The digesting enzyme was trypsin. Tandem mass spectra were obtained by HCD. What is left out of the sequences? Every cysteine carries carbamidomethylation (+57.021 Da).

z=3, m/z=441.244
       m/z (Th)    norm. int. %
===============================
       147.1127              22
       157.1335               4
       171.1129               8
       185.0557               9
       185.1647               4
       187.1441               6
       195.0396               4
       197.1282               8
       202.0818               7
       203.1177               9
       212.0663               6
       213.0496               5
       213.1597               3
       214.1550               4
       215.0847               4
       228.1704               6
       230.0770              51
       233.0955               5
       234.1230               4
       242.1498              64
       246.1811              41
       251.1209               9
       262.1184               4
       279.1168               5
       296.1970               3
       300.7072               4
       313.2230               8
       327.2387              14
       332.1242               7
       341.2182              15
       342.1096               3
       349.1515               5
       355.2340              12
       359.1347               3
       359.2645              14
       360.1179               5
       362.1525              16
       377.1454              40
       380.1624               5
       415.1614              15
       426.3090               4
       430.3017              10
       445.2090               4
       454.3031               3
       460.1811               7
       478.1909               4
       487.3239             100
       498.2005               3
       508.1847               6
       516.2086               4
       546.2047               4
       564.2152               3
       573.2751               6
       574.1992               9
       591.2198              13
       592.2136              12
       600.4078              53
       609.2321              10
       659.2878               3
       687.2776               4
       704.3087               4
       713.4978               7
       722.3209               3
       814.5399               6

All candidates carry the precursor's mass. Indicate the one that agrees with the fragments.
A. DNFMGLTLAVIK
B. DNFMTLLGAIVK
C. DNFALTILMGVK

It is B, DNFMTLLGAIVK.

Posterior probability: 99%
Explained peaks:
  147.1127 y1
  171.1129 int LG
  185.1647 int IV-CO
  202.0818 a2
  212.0663 b2-H2O
  213.0496 b2-NH3
  213.1597 int IV
  215.0847 int MT-H2O
  228.1704 y2-H2O
  230.0770 b2
  233.0955 int MT
  234.1230 int NF-CO
  242.1498 int LGA
  246.1811 y2
  251.1209 int FM-CO
  262.1184 int NF
  279.1168 int FM
  300.7072 y6 2+
  341.2182 int GAIV
  349.1515 a3
  355.2340 int LLGA
  359.1347 b3-H2O
  359.2645 y3
  360.1179 b3-NH3
  362.1525 int FMT-H2O
  377.1454 b3
  380.1624 int FMT
  430.3017 y4
  487.3239 y5
  508.1847 b4
  591.2198 b5-H2O
  600.4078 y6
  609.2321 b5
  704.3087 b6-H2O
  713.4978 y7
  722.3209 b6
  814.5399 y8